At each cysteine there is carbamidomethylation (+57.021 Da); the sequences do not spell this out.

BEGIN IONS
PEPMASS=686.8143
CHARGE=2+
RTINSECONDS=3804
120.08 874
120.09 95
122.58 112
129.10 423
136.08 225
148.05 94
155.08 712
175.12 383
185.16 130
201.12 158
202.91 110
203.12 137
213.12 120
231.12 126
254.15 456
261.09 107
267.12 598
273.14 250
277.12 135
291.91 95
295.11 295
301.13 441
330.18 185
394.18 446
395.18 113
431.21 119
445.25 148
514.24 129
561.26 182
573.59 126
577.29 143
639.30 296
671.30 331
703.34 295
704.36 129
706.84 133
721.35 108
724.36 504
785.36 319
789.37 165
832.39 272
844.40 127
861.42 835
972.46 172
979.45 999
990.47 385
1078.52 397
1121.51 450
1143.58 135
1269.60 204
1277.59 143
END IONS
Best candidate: MYVFEEEVNGR
Posterior probability: 0.99
Next best: nothing close
Elemental formula: C60H89N15O20S
Calculated monoisotopic mass: 1371.6129 Da
Precursor mass error: +0.8 ppm
Explained peaks:
mz,ion
175.12,y1
445.25,y4
703.34,y6
832.39,y7
979.45,y8
1078.52,y9
295.11,b2
394.18,b3
267.12,a2
120.08,imm. F
136.08,imm. Y

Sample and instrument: The proteins had been digested by trypsin. Spectra from Q Exactive HF.